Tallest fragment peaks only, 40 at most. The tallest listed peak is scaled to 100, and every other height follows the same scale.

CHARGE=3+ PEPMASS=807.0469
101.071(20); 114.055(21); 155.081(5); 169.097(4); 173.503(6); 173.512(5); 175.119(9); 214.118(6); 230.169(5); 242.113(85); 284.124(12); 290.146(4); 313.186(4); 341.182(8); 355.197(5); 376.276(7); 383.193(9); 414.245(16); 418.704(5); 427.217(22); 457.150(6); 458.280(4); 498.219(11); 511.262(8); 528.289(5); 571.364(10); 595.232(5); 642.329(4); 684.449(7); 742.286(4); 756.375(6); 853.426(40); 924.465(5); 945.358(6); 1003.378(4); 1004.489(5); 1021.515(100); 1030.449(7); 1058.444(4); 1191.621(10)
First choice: [+42.0106]-AQVPGEVDNM[+15.9949]EGLPAPNNNPAAR
Assignment confidence: high, 98%
Formula: C100H159N31O37S
Calculated mass: 2418.1234 Da
Error: -1.9 ppm
Cleavages seen: 12 of 22
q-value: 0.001
Protein: Spectrin beta chain, non-erythrocytic 4 (SPTBN4, Q9H254)
Protein positions: 2-24
Measured neutral mass: 2418.119 Da
Peak annotations:
101.071(20) imm(Q); 114.055(21) b1; 155.081(5) internal PG; 169.097(4) internal PA; 173.503(6) ?; 173.512(5) ?; 175.119(9) y1; 214.118(6) a2; 230.169(5) ?; 242.113(85) b2; 284.124(12) internal PGE; 290.146(4) ?; 313.186(4) a3; 341.182(8) b3; 355.197(5) ?; 376.276(7) ?; 383.193(9) internal VPGE; 414.245(16) y4; 418.704(5) y8-NH3++; 427.217(22) y8++; 457.150(6) ?; 458.280(4) ?; 498.219(11) internal PGEVD; 511.262(8) y10++; 528.289(5) y5; 571.364(10) ?; 595.232(5) ?; 642.329(4) y6; 684.449(7) ?; 742.286(4) ?; 756.375(6) y7; 853.426(40) y8; 924.465(5) y9; 945.358(6) ?; 1003.378(4) ?; 1004.489(5) y10-NH3; 1021.515(100) y10; 1030.449(7) ?; 1058.444(4) ?; 1191.621(10) y12

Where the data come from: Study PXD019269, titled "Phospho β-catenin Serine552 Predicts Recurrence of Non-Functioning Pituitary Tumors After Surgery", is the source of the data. Biological source: Homo sapiens. Phosphoproteomic comparison of non-functioning pituitary neuroendocrine tumours grouped as non-invasive/non-recurrent, invasive and recurrent, aiming to find phosphorylation markers of recurrence after surgery. Tumour lysates were pooled per subgroup, TMT 4-plex labelled, combined, fractionated into 12 fractions and each fraction run in duplicate. Protein digestion was performed with trypsin. Acquired on LTQ Orbitrap with HCD.